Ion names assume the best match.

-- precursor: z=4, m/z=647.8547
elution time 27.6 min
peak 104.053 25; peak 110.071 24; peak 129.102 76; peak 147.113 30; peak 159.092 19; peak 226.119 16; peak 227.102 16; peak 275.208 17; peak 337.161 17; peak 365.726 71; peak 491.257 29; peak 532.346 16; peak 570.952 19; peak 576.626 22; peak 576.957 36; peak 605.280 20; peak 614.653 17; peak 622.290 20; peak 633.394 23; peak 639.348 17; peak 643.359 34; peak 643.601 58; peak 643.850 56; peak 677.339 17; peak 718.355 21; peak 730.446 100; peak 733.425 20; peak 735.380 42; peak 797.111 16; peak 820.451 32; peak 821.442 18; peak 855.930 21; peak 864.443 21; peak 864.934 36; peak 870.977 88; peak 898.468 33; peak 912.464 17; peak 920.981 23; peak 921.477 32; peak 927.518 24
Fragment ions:
y1	147.113
y2	275.208
y5	532.346
y6	633.394
y7	730.446
y7^2+	365.726
y13^2+	733.425
y14^2+	820.451
y15^2+	870.977
y16^2+	927.518
y21^3+	797.111
b3	337.161
b6	622.290
b7	735.380
y1-18	129.102
b7-17	718.355
b15-18^2+	864.443
b15-17^2+	864.934
b16-18^2+	920.981
b16-17^2+	921.477
parent-18^4+	643.359
parent-17^4+	643.601
imm. H	110.071
parent-17^4+ isotope	643.850
Match: QAHIGDIITC(+71.04)HIRESIPTASVKK
Probability correct: 0.90
Calculated mass: 2587.3904 Da
Error: -0.3 ppm
Share of listed intensity explained: 72%
Bonds covered: 12 of 22
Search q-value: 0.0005
Precursor neutral mass: 2587.390 Da

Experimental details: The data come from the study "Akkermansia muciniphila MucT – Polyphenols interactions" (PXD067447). Organism of origin: Akkermansia muciniphila ATCC BAA-835. Recorded for this sample: strain: MucT (ATCC BAA-835); material: cells; medium: basal medium; treatment: vehicle control; time: 21 h. The proteins had been digested by trypsin. Fragmentation was carried out by HCD, with Orbitrap Exploris 480 as the instrument.